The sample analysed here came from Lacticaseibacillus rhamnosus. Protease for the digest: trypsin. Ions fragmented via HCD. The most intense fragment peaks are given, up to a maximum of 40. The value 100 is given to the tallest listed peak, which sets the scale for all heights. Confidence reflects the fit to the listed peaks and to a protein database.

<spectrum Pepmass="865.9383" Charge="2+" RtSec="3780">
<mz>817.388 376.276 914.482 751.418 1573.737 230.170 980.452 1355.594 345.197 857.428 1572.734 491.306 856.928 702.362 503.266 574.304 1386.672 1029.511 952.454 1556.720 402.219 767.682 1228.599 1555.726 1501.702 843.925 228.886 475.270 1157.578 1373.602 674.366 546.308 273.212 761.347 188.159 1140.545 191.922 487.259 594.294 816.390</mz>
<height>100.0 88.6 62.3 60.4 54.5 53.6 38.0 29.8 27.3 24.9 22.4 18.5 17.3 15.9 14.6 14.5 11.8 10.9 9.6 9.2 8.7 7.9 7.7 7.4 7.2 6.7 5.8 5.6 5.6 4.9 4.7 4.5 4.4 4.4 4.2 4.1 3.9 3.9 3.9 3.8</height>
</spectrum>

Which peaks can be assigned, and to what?
230.170 is cleaved tag; 345.197 is b1; 376.276 is y1; 402.219 is b2; 475.270 is a3; 491.306 is y2; 503.266 is b3; 546.308 is a4; 574.304 is b4; 674.366 is a5; 702.362 is b5; 751.418 is y4; 817.388 is b6; 856.928 is precursor-H2O^2; 857.428 is precursor-NH3^2; 914.482 is y5; 952.454 is a7; 980.452 is b7; 1029.511 is y6; 1140.545 is y7-NH3; 1228.599 is y8; 1355.594 is b10; 1386.672 is y10

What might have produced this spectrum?
[+229.1629]-N[+0.9840]GTAQDYPYDK[+229.1629]
Confidence in the match: 0.99

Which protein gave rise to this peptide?
FAD-dependent oxidoreductase (HWN39_08870, A0A7Y7UIM5), residues 99 to 109 (other genes whose proteins hold it: 3).

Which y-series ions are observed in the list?
y1, y2, y4, y5, y6, y8 and y10.

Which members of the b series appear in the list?
b1, b2, b3, b4, b5, b6, b7 and b10.